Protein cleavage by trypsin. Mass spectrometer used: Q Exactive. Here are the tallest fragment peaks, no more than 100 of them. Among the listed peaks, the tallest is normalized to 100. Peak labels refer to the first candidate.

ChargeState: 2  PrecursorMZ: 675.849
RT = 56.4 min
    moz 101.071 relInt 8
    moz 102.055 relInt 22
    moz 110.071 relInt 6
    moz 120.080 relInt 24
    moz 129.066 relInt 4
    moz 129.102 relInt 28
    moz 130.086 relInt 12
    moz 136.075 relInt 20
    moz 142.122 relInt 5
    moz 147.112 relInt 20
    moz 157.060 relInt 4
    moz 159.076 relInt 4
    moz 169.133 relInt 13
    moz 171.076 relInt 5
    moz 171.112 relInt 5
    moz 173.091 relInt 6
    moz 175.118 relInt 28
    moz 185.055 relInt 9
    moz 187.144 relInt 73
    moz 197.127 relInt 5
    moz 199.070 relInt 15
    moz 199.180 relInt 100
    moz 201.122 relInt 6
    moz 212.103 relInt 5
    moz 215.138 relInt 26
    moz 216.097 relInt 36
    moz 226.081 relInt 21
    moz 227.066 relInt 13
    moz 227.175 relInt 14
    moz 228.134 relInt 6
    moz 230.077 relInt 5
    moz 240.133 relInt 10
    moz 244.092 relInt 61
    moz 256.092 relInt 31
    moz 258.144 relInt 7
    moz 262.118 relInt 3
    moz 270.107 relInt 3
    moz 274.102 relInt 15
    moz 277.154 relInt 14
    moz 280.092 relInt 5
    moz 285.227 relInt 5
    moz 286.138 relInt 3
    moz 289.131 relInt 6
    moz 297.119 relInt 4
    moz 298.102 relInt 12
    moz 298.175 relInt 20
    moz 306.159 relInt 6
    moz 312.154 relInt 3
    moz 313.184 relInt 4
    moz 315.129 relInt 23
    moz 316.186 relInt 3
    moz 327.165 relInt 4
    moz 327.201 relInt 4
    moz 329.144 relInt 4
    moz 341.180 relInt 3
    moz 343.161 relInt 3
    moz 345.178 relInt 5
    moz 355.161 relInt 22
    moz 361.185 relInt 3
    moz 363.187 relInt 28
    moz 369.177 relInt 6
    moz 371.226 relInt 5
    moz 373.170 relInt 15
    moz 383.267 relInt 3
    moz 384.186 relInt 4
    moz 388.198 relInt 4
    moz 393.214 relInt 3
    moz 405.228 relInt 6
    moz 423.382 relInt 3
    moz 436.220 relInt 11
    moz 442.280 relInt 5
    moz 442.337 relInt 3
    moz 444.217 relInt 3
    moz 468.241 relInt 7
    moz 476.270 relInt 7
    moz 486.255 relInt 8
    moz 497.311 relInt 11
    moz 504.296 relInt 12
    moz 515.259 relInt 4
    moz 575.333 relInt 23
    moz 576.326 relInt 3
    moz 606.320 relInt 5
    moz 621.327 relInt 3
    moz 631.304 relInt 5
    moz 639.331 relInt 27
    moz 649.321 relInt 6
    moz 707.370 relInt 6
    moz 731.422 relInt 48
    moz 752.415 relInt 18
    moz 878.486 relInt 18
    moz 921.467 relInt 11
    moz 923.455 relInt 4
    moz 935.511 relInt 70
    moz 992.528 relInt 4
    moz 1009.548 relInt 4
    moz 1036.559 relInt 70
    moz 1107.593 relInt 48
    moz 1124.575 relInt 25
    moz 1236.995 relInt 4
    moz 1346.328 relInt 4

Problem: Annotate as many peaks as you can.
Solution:
- y1+, 175.118
- y2+, 306.159
- y3+, 405.228
- y4+, 504.296
- y5+, 575.333
- y7+, 731.422
- y8+, 878.486
- y9+, 935.511
- y10+, 1036.559
- y11+, 1107.593
- b2+, 244.092
- b3+, 315.129
- y2-NH3+, 289.131
- y3-NH3+, 388.198
- b2-H2O+, 226.081
- b2-NH3+, 227.066
- b3-H2O+, 297.119
- b3-NH3+, 298.102
- a2+, 216.097
- int(GVA), 228.134
- int(GFG), 262.118
- int(GVAV), 327.201
- int(GFGV), 361.185
- imm(E), 102.055
- imm(F), 120.080

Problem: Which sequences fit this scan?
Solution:
1. NEATGFGVAVVMR, probability 90%